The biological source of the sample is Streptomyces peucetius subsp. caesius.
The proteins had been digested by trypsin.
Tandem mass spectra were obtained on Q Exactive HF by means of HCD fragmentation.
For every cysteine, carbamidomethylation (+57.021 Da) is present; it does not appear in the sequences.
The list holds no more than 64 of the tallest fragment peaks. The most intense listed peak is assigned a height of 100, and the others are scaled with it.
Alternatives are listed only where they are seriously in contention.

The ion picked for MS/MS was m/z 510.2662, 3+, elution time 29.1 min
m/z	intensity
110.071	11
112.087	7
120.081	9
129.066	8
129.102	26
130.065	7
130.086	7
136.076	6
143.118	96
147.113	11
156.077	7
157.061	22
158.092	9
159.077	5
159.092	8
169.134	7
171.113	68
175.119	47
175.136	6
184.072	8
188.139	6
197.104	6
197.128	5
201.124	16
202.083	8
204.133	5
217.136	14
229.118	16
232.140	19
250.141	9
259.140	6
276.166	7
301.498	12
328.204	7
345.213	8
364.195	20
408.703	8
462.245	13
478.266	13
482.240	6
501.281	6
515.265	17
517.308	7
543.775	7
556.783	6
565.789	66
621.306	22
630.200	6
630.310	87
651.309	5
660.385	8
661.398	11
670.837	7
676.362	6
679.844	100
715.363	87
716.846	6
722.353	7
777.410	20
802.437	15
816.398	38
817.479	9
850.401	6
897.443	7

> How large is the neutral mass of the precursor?
Neutral mass: 1527.777 Da; formula: (m/z − 1.00728) × 3.

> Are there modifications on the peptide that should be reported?
None.

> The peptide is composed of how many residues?
It contains 13 residues.

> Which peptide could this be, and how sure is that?
VAVETGRPQEWTR
Confidence: 99%
Could also be: none close

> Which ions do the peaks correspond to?
- 175.12: y1 +R
- 276.17: y2 +T
- 462.25: y3 +W
- 816.40: y6 +PQE
- 408.70: y6 2+
- 515.27: y8 2+ +GR
- 565.79: y9 2+ +T
- 630.31: y10 2+ +E
- 679.84: y11 2+ +V
- 715.36: y12 2+ +A
- 171.11: b2 +VA
- 158.09: y1-NH3
- 259.14: y2-NH3
- 556.78: y9-H2O 2+
- 621.31: y10-H2O 2+
- 670.84: y11-H2O 2+
- 143.12: a2
- 159.08: int(TG)
- 201.12: int(VE-CO)
- 229.12: int(VE)
- 112.09: immonium R-NH3
- 159.09: immonium W

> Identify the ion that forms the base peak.
For m/z 679.844, the assignment is y11 2+: the last 11 residues (VETGRPQEWTR), charge 2+.

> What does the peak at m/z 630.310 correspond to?
m/z 630.310 represents y10 2+, namely the last 10 residues (ETGRPQEWTR), charge 2+.

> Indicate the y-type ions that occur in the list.
y1, y2, y3, y6, y8, y9, y10, y11 and y12.

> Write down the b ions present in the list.
b2.